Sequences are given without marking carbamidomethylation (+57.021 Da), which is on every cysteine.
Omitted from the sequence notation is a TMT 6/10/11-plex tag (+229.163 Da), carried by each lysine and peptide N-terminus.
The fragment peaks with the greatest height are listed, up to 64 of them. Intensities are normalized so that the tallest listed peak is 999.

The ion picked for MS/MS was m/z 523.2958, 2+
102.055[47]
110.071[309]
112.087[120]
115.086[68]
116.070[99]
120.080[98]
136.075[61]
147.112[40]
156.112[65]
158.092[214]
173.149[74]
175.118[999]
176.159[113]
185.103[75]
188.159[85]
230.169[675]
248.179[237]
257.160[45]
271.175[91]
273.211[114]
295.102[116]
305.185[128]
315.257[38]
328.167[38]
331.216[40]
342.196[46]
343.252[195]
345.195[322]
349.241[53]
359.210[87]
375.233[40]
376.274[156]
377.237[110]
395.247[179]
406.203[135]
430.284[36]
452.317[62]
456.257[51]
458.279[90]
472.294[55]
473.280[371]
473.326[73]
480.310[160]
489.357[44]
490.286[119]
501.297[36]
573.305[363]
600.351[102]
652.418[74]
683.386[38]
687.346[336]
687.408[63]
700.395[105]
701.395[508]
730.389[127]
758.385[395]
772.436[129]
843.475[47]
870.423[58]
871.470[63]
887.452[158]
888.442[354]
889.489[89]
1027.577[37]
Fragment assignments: y1 +R = 175.118, y4 +NAL = 473.280, y6 +ID = 701.395, b1 +D = 345.195, b2 +I = 458.279, b3 +D = 573.305, b4 +N = 687.346, b5 +A = 758.385, b6 +L = 871.470, y1-NH3 = 158.092, y2-NH3 = 271.175, y4-NH3 = 456.257, y6-H2O = 683.386, y6-H2O++ = 342.196, a2 = 430.284, a5 = 730.389, a6 = 843.475, imm. R-NH3 = 112.087, intact tag = 230.169
Candidate: DIDNALR
Confidence in the match: highly likely
Formula: C41[13C]4H77N12[15N]O15; Monoisotopic mass: 1044.5767 Da; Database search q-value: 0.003; Protein: Transcription initiation factor TFIID subunit 6 (NEMVEDRAFT_v1g162513, A7RTJ4); Residues: 72-78; Observed mass: 1044.577 Da; Order taken from the database: none

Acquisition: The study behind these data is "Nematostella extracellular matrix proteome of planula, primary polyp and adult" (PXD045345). Source organism: Nematostella vectensis. Experimental condition: material: decellularized mesoglea (extracellular matrix). The peptides come from proteins digested with trypsin. Instrument | Q Exactive.